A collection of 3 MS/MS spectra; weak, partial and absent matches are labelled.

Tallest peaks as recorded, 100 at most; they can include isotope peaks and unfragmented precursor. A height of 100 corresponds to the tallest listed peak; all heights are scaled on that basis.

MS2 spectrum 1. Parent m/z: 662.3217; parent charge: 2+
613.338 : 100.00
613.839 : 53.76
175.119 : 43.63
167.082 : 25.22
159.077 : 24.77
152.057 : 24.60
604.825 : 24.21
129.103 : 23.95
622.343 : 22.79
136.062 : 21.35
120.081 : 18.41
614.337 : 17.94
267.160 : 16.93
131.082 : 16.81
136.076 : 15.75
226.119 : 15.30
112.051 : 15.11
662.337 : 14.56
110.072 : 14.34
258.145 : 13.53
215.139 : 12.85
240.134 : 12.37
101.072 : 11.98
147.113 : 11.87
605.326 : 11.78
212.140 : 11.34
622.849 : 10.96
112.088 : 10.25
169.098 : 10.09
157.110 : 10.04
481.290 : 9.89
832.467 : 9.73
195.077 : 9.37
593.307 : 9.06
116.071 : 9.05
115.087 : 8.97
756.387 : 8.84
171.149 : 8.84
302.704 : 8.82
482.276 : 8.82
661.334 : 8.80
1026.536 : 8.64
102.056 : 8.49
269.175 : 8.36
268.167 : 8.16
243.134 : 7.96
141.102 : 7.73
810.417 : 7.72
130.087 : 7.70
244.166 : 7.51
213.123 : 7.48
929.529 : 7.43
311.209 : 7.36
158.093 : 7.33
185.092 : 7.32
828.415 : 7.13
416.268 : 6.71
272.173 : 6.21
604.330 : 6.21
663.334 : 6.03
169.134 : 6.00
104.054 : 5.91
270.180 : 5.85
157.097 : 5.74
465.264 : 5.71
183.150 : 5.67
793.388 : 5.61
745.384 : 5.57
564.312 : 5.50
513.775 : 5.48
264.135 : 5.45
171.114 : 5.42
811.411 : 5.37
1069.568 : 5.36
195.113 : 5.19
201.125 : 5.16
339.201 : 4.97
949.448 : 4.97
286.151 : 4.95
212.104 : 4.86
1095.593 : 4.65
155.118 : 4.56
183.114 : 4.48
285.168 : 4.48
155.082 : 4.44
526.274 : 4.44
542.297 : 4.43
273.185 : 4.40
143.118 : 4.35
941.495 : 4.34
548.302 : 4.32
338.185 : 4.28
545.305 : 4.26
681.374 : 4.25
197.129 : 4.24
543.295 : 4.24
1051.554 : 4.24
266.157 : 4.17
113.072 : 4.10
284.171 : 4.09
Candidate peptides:
  RQLT[Phospho]AEELQR (very strong)
Molecular formula: C51H91N18O21P; Mass error: -4.2 ppm; Protein: Mitogen activated protein kinase kinase 2 (mek-2, V5ILY0); Position in protein: 487-496
Peak labels:
mz,ion
101.072,Imm-Q
102.056,Imm-E
112.088,Imm-R-17
157.110,y1-18
158.093,y1-17
175.119,y1
267.160,b2-18
285.168,b2
286.151,y2-17
481.290,b4-98
545.305,y4
613.338,prec-98^2
613.839,prec-98^2 M+1
614.337,prec-98^2 M+2
681.374,b6-98
745.384,y6
810.417,b7-98
828.415,y7-98
1051.554,b9-98
1069.568,y9-98

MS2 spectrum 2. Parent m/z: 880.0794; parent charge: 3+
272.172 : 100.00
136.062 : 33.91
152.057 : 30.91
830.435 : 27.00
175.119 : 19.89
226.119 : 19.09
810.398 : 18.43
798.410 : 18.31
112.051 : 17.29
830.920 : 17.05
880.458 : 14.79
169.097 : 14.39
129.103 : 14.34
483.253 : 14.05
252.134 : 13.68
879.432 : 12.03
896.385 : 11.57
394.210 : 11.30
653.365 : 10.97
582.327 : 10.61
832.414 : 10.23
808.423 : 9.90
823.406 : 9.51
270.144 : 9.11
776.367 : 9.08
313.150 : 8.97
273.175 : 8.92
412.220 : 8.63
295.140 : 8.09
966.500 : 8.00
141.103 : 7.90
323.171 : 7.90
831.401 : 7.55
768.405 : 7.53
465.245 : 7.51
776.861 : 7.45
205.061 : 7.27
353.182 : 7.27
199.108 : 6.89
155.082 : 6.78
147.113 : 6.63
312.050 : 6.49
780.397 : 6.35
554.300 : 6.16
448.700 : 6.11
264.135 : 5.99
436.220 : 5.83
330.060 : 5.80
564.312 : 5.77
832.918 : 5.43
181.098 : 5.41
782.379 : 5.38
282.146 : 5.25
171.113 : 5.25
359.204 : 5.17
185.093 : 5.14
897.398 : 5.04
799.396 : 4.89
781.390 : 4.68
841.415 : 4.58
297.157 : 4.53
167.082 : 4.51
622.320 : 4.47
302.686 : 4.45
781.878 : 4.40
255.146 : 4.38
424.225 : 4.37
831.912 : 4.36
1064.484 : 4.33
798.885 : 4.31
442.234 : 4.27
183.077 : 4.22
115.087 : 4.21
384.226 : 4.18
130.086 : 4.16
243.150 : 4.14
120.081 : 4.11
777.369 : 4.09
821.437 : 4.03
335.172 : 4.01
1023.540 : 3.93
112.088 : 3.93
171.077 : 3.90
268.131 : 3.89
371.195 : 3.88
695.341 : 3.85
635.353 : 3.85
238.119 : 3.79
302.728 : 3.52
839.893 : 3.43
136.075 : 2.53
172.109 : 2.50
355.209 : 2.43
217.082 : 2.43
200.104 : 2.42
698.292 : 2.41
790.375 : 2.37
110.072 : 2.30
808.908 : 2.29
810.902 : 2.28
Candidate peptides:
  PGASVAVAPTTAPATTT[Phospho]PAPTSAST[Phospho]PR (weak)
  PGASVAVAPTTAPATT[Phospho]TPAPTSAST[Phospho]PR (very weak)
  PGASVAVAPTTAPAT[Phospho]TTPAPTSAST[Phospho]PR (very weak)
Protein: C2H2 finger domain-containing protein (NCU06503, U9W2T4); Position in protein: 2-28
Peak labels (top candidate):
mz,ion
112.088,Imm-R-17
155.082,b2
175.119,y1
226.119,b3
252.134,internal-APT-18
255.146,y2-17
270.144,internal-APT
272.172,y2
273.175,y2 M+1
295.140,b4-18
313.150,b4
355.209,y3-98
371.195,internal-APTT
384.226,a5
394.210,b5-18
412.220,b5
442.234,y4-98
448.700,y8^2
465.245,b6-18
483.253,b6
564.312,b7-18
582.327,b7
635.353,b8-18
653.365,b8
698.292,y6
798.410,y8-98
896.385,y8
966.500,y10-98
1023.540,b12
1064.484,y10

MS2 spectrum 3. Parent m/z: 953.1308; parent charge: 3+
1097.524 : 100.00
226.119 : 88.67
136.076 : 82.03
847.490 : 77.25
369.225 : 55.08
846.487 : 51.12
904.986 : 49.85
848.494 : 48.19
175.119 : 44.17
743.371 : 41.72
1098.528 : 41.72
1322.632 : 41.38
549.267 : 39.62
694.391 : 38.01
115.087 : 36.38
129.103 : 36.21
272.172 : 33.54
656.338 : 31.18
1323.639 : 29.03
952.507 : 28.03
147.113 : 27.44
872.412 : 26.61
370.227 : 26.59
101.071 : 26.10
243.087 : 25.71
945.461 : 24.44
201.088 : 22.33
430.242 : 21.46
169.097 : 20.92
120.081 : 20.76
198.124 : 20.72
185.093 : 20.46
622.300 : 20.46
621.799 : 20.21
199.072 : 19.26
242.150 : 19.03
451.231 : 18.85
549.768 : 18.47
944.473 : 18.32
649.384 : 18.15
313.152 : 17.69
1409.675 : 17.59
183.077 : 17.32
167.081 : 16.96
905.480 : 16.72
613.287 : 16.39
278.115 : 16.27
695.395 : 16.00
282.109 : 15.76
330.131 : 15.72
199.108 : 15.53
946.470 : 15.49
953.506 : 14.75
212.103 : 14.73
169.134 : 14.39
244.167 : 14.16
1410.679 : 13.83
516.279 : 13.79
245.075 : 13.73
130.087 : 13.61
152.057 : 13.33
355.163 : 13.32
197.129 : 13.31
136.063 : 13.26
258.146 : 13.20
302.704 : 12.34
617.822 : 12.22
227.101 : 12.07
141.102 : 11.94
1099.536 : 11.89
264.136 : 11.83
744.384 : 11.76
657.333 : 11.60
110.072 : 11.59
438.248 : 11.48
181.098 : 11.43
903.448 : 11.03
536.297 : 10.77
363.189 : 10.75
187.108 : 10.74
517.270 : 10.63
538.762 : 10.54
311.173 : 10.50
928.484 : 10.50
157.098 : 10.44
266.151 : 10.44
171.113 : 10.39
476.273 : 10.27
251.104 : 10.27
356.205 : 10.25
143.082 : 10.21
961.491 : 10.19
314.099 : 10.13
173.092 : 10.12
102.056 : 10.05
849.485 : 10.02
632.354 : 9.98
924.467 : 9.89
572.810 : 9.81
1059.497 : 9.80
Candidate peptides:
  QRAPT[Phospho]ITIDTTAVSPQPQESPESAPR (moderate)
  QRAPTIT[Phospho]IDTTAVSPQPQESPESAPR (very weak)
Protein: Calcium-transporting ATPase (nca-2, Q1K6I5); Position in protein: 21-46
Peak labels (top candidate):
mz,ion
101.071,a1
102.056,Imm-E
175.119,y1
258.146,internal-AVS
272.172,y2
313.152,internal-SPQ
355.163,internal-PQE
356.205,b3
430.242,y4
451.231,internal-PQPQ
536.297,b5-98
538.762,b9^2
549.267,y10^2
549.768,y10^2 M+1
649.384,b6-98
656.338,y6
743.371,y7
872.412,y8
961.491,b8
1059.497,b9-17
1097.524,y10
1098.528,y10 M+1
1099.536,y10 M+2
1322.632,y12
1323.639,y12 M+1
1409.675,y13
1410.679,y13 M+1

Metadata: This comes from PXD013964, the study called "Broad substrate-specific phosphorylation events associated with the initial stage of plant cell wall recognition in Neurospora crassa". Taxon: Neurospora crassa. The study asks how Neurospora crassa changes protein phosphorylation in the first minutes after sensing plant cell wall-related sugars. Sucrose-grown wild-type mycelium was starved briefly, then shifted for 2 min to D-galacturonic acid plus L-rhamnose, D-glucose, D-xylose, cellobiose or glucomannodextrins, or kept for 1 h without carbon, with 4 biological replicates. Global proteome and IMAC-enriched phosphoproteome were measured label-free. The enzyme used for digestion was trypsin. Measured on Q Exactive.